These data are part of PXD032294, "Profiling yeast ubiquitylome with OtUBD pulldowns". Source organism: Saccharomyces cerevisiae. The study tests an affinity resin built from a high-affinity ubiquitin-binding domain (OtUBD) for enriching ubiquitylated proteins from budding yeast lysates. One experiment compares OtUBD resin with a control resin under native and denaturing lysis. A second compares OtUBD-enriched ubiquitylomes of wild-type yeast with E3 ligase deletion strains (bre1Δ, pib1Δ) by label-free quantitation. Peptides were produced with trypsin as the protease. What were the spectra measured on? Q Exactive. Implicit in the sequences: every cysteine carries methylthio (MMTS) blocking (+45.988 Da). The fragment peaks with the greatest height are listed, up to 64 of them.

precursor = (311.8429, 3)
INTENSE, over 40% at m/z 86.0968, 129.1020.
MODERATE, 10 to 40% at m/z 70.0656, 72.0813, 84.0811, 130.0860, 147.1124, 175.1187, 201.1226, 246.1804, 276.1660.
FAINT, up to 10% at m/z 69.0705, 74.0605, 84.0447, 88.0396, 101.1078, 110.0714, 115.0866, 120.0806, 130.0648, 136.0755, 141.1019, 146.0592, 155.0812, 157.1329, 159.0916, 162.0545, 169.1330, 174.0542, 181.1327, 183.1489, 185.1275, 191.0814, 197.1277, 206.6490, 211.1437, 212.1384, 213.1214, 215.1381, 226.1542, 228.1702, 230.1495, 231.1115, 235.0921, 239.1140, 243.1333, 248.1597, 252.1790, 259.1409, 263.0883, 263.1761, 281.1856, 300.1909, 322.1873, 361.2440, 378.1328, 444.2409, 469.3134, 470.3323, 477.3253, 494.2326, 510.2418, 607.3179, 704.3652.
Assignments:
70.0656 → imm. P
74.0605 → a1
84.0811 → imm. K-NH3
86.0968 → imm. L/I
101.1078 → imm. K
159.0916 → imm. W
175.1187 → y1
212.1384 → b2-H2O
213.1214 → b2-NH3
230.1495 → b2
259.1409 → y2-NH3
276.1660 → y2
494.2326 → y3
607.3179 → y4
704.3652 → y5
Proposed peptide: TKPLW[Dioxidation]TR
Confidence: fair